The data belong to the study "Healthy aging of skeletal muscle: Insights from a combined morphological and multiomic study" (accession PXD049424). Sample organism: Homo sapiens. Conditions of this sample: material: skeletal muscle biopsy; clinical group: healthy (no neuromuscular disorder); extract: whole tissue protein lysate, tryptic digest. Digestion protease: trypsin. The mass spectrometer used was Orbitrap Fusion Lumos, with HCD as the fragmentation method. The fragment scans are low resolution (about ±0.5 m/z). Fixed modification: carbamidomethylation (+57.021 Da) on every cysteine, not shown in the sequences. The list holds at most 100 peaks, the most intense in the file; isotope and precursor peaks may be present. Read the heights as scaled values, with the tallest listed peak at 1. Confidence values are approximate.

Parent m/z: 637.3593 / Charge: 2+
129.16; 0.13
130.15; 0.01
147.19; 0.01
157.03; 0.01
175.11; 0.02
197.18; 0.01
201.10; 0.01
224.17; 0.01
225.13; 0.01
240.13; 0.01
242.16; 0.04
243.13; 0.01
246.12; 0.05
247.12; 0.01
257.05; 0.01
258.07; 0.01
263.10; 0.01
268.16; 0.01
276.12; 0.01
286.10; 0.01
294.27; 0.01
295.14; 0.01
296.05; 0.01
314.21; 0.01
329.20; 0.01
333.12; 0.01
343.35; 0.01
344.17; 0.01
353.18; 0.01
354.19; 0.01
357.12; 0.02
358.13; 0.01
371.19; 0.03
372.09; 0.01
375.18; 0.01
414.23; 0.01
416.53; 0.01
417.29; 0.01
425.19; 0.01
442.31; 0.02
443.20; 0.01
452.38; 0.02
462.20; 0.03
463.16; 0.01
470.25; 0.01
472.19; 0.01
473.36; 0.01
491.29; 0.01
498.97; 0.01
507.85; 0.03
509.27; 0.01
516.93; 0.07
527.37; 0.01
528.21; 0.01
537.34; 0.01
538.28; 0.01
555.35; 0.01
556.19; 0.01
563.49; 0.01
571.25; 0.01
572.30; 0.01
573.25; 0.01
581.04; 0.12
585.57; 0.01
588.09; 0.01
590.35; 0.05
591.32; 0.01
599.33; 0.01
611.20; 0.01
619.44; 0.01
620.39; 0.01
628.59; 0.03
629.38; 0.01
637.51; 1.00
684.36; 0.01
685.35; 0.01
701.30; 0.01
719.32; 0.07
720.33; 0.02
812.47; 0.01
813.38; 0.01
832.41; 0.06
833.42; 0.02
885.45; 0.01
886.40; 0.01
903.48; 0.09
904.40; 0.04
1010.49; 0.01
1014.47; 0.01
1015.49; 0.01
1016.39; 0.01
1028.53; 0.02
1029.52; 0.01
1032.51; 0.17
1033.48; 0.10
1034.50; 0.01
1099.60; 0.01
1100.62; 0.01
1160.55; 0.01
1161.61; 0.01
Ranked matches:
#1 LKEALEKSEAR | 99%
Mods: none; Error: +0.2 ppm; Matched intensity: 48%; Cleavages seen: 10 of 10; Species: Homo sapiens; Precursor neutral mass: 1272.704 Da
Annotation: y1 +R 175.11, y2 +A 246.12, y3 +E 375.18, y4 +S 462.20, y5 +K 590.35, y6 +E 719.32, y7 +L 832.41, y8 +A 903.48, y8++ 452.38, y9 +E 1032.51, y9++ 516.93, y10 +K 1160.55, y10++ 581.04, b2 +LK 242.16, b3 +E 371.19, b4 +A 442.31, b5 +L 555.35, b6 +E 684.36, b7 +K 812.47, b9 +SE 1028.53, b10 +A 1099.60, y3-H2O 357.12, y5-H2O 572.30, y6-H2O 701.30, y8-NH3 886.40, y9-H2O 1014.47, y9-H2O++ 507.85, b2-NH3 225.13, b3-H2O 353.18, b5-H2O 537.34, b5-NH3 538.28, a4 414.23, a5 527.37, p-H2O++ 628.59, b3 isotope 372.09, b4 isotope 443.20, y4 isotope 463.16, b5 isotope 556.19, y5 isotope 591.32, b6 isotope 685.35, y6 isotope 720.33, b7 isotope 813.38, y7 isotope 833.42, y8 isotope 904.40, b9 isotope 1029.52, y9 isotope 1033.48, b10 isotope 1100.62